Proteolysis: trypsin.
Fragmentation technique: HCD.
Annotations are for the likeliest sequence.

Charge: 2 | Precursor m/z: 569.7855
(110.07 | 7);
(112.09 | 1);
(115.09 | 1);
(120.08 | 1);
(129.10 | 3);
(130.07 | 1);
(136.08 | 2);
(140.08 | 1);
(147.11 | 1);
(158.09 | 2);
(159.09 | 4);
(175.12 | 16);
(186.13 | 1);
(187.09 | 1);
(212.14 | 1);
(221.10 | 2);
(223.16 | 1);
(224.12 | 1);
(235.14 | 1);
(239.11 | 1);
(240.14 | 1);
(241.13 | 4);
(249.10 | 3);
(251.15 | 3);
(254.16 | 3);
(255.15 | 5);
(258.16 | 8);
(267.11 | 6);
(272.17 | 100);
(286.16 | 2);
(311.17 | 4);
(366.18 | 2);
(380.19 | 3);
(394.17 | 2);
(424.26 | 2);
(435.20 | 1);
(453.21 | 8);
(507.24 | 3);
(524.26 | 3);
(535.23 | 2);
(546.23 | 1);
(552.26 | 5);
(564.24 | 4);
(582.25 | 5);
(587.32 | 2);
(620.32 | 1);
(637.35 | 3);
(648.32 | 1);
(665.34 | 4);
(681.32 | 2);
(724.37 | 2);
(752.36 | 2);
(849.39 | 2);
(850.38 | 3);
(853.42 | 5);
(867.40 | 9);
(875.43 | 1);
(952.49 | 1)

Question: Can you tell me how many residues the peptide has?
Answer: The peptide is 9 residues long.

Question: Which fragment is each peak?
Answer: 272.17 (y_2) | 175.12 (y_1) | 867.40 (b_7) | 258.16 (a_2) | 453.21 (internal HLSD) | 110.07 (Imm-H) | 267.11 (internal EH) | 255.15 (y_2-NH3) | 853.42 (y_7) | 552.26 (b_4) | 159.09 (Imm-W) | 665.34 (b_5) | 524.26 (a_4) | 249.10 (internal EH-H2O) | 251.15 (internal HL) | 637.35 (a_5) | 254.16 (y_2-H2O) | 380.19 (internal EHL) | 724.37 (y_6) | 286.16 (b_2) | 849.39 (b_7-H2O) | 366.18 (internal VEH) | 587.32 (y_5) | 158.09 (y_1-NH3) | 223.16 (internal HL-CO) | 239.11 (internal EH-CO) | 112.09 (Imm-R-NH3) | 952.49 (y_8)

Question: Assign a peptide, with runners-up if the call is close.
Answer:
#1 WVEHLSDPR | 99%

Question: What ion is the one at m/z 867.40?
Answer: The annotation at m/z 867.40 is b_7, which stands for the first 7 residues (WVEHLSD), charge 1+.

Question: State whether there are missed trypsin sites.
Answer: Count: 0.

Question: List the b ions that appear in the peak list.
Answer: b2, b4, b5 and b7.

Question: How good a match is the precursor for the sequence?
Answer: Against the calculated m/z of 569.7856, the error is -0.2 ppm.